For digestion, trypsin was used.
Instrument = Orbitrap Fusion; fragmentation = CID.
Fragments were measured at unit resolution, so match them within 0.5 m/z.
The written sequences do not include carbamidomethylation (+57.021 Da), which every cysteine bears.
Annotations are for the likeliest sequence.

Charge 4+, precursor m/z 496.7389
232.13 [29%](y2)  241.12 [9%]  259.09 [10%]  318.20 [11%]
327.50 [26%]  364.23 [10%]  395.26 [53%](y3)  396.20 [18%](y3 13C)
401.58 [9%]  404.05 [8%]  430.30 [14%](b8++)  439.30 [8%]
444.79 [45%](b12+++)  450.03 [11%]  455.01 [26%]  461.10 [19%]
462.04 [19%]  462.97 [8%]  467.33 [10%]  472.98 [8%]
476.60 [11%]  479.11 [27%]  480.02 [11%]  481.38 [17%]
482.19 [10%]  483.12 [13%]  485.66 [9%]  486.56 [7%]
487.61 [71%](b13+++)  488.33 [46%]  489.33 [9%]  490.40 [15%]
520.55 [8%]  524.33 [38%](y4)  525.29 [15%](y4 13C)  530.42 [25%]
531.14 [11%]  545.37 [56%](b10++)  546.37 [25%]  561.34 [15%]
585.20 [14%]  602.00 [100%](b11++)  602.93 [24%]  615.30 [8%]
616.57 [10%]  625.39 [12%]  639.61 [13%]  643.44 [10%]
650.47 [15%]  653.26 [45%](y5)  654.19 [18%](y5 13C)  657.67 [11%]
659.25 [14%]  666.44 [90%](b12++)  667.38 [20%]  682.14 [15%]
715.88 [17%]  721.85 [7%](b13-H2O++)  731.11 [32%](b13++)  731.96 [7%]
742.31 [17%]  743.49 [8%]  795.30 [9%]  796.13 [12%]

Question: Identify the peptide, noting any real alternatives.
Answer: HPGSTIHETELEEEYGR
ID confidence: 0.99

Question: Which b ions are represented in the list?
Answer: b8, b10, b11, b12 and b13.